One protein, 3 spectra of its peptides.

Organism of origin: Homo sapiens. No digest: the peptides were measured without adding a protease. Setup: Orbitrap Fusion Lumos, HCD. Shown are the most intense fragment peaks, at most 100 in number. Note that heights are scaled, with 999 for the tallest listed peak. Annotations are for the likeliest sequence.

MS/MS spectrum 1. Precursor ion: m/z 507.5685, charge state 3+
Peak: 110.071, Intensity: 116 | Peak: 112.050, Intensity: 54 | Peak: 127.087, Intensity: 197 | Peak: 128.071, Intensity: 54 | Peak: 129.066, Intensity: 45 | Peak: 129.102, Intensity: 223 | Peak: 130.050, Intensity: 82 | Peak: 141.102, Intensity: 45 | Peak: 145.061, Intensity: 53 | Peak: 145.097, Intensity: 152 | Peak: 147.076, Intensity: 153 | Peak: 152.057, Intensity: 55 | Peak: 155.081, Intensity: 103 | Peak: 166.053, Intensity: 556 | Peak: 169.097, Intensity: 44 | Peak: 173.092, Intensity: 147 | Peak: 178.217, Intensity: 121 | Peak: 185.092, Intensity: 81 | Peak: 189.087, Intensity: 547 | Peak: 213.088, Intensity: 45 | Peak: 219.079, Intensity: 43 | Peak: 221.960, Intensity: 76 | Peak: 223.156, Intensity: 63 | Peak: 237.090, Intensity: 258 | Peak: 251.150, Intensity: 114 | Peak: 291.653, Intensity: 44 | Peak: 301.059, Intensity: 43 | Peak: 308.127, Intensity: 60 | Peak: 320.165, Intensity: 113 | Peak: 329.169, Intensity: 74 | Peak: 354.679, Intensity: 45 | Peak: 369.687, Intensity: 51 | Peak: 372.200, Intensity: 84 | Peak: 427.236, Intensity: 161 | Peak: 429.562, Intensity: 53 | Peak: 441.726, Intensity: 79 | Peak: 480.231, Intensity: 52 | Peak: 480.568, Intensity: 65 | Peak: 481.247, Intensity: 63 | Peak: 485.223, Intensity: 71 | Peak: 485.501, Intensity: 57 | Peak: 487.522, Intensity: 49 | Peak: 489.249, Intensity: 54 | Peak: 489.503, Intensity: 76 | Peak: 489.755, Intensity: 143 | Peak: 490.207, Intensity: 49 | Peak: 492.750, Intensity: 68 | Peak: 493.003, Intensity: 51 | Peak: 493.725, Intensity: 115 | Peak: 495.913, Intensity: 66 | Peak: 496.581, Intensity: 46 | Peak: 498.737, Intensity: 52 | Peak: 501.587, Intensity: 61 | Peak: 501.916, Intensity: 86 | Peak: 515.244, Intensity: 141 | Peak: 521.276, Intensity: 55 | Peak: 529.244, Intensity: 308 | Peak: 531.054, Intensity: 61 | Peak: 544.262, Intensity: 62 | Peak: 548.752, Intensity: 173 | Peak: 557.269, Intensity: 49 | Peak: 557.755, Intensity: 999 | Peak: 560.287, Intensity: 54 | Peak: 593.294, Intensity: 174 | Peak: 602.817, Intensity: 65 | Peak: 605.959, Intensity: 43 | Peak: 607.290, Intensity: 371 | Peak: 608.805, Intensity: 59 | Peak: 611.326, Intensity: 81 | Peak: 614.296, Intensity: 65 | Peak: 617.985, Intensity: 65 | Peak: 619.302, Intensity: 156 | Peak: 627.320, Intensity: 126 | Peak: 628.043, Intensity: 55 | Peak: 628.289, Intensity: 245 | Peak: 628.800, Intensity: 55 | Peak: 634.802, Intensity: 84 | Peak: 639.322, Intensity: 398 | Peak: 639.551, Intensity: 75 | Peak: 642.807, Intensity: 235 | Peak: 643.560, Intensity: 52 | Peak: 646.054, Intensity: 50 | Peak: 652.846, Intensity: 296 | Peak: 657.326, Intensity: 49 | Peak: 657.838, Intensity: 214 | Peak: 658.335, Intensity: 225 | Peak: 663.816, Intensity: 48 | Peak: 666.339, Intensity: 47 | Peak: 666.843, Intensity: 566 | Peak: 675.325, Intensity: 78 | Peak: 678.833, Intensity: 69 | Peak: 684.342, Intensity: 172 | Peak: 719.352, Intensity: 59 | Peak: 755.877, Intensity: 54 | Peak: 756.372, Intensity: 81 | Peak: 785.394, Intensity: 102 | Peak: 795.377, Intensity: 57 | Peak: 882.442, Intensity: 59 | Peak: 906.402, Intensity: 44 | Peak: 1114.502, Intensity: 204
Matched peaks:
b11 2+ 557.755
y1 166.053
b12 2+ 607.290
b10 2+ 529.244
y2 237.090
b13 2+ 642.807
b11 1114.502
b11-H2O 2+ 548.752
y2-CH4SO 173.092
imm. H 110.071
b9 2+ 493.725
b2 251.150
a2 223.156
y3 308.127
y2-H2O 219.079
Interpretation: HIHTHDTSGAGVAAM(ox)
Assignment confidence: 0.99
Competing matches: none found

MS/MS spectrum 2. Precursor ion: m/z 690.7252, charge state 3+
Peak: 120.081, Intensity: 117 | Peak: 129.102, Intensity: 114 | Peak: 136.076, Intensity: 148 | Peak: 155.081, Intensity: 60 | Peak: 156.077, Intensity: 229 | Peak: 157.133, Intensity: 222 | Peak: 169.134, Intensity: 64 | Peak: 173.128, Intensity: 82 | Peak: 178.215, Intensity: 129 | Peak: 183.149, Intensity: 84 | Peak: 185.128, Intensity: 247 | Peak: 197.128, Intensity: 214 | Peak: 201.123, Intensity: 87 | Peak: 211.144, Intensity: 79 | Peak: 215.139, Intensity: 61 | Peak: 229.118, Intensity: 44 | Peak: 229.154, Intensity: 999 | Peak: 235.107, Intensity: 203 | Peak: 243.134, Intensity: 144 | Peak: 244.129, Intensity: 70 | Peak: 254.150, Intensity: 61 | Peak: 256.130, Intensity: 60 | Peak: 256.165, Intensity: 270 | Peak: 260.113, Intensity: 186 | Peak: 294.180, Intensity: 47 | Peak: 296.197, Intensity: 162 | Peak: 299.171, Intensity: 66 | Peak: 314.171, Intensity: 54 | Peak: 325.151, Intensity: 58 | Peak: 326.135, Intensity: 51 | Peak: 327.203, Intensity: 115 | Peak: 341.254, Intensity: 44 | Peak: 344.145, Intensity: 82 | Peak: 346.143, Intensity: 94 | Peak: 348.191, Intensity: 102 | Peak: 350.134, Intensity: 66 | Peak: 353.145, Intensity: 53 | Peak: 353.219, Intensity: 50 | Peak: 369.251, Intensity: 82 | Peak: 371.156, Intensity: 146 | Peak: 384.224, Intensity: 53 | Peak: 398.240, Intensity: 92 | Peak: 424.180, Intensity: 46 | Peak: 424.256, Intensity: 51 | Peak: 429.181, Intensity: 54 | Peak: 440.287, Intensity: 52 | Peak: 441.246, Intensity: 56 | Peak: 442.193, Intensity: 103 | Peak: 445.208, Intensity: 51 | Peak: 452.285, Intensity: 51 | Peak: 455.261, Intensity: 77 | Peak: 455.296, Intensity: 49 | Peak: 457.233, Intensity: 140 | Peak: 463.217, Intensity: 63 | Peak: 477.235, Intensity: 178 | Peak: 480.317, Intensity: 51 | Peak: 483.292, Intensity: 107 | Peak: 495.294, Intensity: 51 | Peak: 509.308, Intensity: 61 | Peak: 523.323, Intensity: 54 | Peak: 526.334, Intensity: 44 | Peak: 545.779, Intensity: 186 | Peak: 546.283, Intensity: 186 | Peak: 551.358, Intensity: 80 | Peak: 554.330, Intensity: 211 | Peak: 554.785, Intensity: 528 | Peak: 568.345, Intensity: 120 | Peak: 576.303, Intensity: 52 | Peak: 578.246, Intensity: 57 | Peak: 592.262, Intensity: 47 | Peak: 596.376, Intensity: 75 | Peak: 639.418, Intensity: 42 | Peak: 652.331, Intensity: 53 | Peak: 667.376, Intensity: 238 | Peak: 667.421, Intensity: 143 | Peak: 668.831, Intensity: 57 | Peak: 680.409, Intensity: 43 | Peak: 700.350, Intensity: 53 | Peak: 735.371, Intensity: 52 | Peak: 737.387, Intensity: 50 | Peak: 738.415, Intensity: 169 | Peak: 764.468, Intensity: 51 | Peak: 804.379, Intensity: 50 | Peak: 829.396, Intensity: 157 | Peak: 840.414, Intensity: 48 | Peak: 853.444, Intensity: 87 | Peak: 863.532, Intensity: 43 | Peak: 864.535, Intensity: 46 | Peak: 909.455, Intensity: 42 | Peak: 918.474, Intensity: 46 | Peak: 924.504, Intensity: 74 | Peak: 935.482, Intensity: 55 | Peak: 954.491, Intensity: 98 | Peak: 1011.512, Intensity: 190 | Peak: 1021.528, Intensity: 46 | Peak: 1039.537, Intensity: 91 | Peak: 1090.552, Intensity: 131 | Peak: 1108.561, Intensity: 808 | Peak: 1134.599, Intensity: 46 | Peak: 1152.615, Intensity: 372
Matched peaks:
y11 1108.561
y11 2+ 554.785
b3 256.165
b2 185.128
y6 667.376
y1 156.077
a2 157.133
y10 1011.512
y11-H2O 2+ isotope 546.283
y11-H2O 2+ 545.779
y7 738.415
int VPV 296.197
int PGTD 371.156
b8 667.421
y11-H2O 1090.552
b7 568.345
int AIAA 327.203
int PGTDA 442.193
y9 954.491
y8 853.444
b4 369.251
int AAGV 299.171
int GVP 254.150
int PGT 256.130
b5 440.287
b9 764.468
int GVPV 353.219
b10 isotope 864.535
a4 341.254
b10 863.532
a8 639.418
Interpretation: AIAIAAGVPVVPGTDAPITSLH
Assignment confidence: 0.99
Competing matches: none found

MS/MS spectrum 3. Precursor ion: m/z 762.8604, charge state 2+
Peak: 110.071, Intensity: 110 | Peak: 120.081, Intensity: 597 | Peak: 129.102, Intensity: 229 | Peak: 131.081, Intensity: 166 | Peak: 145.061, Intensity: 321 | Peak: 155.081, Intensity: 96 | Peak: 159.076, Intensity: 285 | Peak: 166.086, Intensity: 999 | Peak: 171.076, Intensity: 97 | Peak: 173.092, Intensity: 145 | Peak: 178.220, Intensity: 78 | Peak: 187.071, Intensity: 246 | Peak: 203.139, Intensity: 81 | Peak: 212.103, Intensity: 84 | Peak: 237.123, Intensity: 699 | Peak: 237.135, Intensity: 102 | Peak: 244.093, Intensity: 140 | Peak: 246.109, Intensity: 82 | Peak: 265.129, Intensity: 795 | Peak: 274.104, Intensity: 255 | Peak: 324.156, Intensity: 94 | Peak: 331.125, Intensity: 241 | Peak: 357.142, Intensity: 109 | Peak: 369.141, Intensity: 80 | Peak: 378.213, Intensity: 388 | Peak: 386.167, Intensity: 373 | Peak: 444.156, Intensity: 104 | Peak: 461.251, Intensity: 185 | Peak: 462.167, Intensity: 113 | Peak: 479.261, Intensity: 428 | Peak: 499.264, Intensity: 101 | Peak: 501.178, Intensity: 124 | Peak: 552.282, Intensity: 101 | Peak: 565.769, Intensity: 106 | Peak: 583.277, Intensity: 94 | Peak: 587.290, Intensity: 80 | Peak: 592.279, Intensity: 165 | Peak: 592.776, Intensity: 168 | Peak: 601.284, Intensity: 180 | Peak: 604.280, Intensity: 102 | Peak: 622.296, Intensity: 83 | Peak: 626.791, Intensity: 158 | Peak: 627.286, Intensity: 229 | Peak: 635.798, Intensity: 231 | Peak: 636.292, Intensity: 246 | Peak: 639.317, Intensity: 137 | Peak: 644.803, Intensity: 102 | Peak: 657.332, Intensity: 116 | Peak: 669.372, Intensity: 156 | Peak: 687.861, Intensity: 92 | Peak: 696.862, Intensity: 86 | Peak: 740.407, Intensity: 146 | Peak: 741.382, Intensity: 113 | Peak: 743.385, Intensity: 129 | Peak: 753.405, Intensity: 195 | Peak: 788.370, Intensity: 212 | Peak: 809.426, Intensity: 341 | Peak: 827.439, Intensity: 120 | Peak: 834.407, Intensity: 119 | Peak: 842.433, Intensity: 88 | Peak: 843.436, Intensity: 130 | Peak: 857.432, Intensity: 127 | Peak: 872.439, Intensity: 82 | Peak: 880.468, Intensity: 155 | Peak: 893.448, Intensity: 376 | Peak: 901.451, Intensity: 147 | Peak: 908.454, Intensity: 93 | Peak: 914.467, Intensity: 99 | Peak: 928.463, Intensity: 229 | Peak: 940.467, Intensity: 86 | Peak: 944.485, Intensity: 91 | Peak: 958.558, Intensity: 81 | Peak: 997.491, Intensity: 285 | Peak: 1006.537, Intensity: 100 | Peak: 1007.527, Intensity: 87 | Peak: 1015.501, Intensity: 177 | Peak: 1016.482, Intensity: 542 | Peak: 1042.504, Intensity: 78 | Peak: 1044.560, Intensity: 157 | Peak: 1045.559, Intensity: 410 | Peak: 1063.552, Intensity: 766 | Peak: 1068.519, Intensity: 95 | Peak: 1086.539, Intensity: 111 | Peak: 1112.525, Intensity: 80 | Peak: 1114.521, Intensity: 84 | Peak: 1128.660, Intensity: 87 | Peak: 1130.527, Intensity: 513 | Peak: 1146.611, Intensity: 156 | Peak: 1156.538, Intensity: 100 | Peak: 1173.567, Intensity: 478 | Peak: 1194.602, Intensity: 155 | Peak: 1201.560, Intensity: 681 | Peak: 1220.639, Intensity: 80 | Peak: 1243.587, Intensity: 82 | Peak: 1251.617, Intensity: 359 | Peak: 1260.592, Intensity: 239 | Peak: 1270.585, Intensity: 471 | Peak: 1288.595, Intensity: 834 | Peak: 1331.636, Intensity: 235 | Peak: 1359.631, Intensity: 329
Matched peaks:
y1 166.086
b13 1288.595
y10 1063.552
y2 237.123
b12 1201.560
imm. F 120.081
b10 1016.482
b11 1130.527
a12 1173.567
b13-H2O 1270.585
y8 893.448
y12 1251.617
b14 1359.631
b2 145.061
int AS 159.076
b3 274.104
int GE 187.071
b13-NH3 2+ 636.292
b4 331.125
a13 1260.592
a14 1331.636
b13-H2O 2+ 635.798
b8 788.370
b12 2+ 601.284
b12-NH3 2+ 592.776
int AS-CO 131.081
b12-H2O 2+ 592.279
y11 1194.602
b9 901.451
int GEG 244.093
b6-H2O 501.178
b5 462.167
b11 2+ 565.769
b5-H2O 444.156
b13 2+ 644.803
int RLDN 499.264
y9 1006.537
y3 324.156
a3 246.109
b11-H2O 1112.525
Interpretation: SGEGMGIRLDNASAF
Assignment confidence: 0.99
Competing matches: none found

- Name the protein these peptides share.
  Pyruvate carboxylase, mitochondrial (PC, P11498).

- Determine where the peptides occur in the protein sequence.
  AIAIAAGVPVVPGTDAPITSLH (157-178), SGEGMGIRLDNASAF (399-413), HIHTHDTSGAGVAAM (769-783).

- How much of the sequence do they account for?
  covered=52; length=1178 residues; coverage=4%